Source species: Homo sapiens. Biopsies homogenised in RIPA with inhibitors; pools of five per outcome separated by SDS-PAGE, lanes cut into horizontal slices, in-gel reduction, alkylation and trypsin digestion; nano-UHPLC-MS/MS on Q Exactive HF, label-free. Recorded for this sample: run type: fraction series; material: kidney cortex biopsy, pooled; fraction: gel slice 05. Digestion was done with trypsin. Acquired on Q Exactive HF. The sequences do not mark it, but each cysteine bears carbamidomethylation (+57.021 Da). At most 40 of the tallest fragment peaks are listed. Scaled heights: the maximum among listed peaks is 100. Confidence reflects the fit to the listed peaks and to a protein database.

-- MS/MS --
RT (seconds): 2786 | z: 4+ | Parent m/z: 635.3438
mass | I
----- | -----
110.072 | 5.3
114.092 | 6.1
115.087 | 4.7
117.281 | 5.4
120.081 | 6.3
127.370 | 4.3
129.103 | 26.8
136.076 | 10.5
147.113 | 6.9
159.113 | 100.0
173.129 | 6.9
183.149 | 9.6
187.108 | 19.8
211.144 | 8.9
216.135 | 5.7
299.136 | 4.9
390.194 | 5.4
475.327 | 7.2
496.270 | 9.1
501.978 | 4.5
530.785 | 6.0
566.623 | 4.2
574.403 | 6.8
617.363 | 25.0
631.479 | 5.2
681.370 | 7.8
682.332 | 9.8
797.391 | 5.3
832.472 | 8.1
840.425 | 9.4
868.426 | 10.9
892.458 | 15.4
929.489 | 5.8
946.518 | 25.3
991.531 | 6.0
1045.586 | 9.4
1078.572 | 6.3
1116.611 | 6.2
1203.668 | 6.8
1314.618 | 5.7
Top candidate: SVDNRPQAPLVSASAVNEEVSKIK, very high
PTMs: none
Calculated mass: 2537.3449 Da
Precursor mass error: +0.5 ppm
Taxon: Homo sapiens
Observed mass: 2537.346 Da
What each peak is: [(129.103, "y1-H2O"), (147.113, "y1"), (159.113, "y4+++"), (183.149, "int(PL-CO)"), (187.108, "b2"), (211.144, "int(PL)"), (216.135, "int(SK)"), (390.194, "b7-H2O++"), (475.327, "y4"), (530.785, "b10-H2O++"), (574.403, "y5"), (681.370, "y13++"), (797.391, "b7"), (832.472, "y7"), (868.426, "b8"), (929.489, "y8-NH3"), (946.518, "y8"), (1045.586, "y9"), (1078.572, "b10"), (1116.611, "y10"), (1203.668, "y11")]